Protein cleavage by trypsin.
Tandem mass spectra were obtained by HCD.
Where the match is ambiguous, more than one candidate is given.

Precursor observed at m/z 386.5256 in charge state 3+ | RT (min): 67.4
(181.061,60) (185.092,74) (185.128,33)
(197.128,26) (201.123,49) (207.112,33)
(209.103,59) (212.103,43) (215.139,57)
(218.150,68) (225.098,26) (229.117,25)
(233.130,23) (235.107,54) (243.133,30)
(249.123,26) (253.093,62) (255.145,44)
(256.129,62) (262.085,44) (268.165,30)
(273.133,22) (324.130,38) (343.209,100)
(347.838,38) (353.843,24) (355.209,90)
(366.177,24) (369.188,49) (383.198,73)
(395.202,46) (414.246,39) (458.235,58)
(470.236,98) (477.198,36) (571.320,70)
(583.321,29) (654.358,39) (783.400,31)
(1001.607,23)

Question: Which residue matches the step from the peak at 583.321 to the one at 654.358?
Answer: The residue matching the gap of 71.037 is alanine (A), residue mass 71.037.

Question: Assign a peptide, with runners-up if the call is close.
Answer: NM(+15.99)LEALDHAK, 99%

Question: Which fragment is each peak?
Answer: y_4 470.236, y_3 355.209, y_7-H2O 2+ 383.198, y_2 218.150, y_2-NH3 201.123, b_2 262.085, y_6 654.358, DHA internal 324.130, y_7 783.400, y_5 583.321, LDH internal 366.177

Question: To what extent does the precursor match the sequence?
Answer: The calculated m/z comes out at 386.5255, for an error of +0.3 ppm.

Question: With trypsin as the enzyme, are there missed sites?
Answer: Missed cleavages: none.

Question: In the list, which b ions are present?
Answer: b2.